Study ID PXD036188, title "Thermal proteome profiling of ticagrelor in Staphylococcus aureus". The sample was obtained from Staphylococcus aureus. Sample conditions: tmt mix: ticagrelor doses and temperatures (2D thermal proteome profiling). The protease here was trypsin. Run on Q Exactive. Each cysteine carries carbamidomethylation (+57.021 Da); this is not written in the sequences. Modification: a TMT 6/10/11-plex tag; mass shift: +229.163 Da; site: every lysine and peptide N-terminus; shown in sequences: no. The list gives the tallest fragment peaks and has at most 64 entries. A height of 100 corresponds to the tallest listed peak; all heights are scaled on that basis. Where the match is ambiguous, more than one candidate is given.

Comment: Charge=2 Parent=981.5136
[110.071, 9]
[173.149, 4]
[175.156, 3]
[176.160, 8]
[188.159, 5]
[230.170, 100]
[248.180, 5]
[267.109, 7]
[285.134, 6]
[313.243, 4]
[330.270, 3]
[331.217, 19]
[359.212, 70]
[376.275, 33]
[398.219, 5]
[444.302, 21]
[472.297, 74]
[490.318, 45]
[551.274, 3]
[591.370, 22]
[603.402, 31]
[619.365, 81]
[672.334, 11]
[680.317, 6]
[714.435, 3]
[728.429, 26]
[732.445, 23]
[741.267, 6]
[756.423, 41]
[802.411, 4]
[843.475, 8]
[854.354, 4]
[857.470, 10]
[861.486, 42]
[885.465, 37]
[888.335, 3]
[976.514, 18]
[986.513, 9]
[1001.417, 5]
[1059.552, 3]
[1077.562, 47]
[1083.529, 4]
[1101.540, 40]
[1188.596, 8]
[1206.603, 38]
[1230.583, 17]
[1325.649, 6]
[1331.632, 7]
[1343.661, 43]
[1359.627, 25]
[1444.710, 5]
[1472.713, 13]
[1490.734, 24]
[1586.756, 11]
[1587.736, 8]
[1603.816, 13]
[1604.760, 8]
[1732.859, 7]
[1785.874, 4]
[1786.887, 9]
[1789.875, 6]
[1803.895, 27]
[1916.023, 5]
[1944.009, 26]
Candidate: ELFHETDEEINK, high, 99%
Elemental formula: C81[13C]8H138N18[15N]2O29
Calculated mass: 1961.0148 Da
Explained intensity: 88%
Peaks accounted for: y1 (376.275) | y2 (490.318) | y3 (603.402) | y4 (732.445) | y5 (861.486) | y6 (976.514) | y7 (1077.562) | y8 (1206.603) | y9 (1343.661) | y9++ (672.334) | y10 (1490.734) | y11 (1603.816) | y11++ (802.411) | b1 (359.212) | b2 (472.297) | b3 (619.365) | b4 (756.423) | b5 (885.465) | b6 (986.513) | b7 (1101.540) | b7++ (551.274) | b8 (1230.583) | b9 (1359.627) | b9++ (680.317) | b10 (1472.713) | b11 (1586.756) | y4-H2O (714.435) | y5-H2O (843.475) | y7-H2O (1059.552) | y8-H2O (1188.596) | y9-H2O (1325.649) | b7-H2O (1083.529) | a1 (331.217) | a2 (444.302) | a3 (591.370) | a4 (728.429) | a5 (857.470) | a9 (1331.632) | a10 (1444.710) | internal HE (267.109) | internal FH (285.134) | internal LFH (398.219) | imm H (110.071) | cleaved tag (230.170)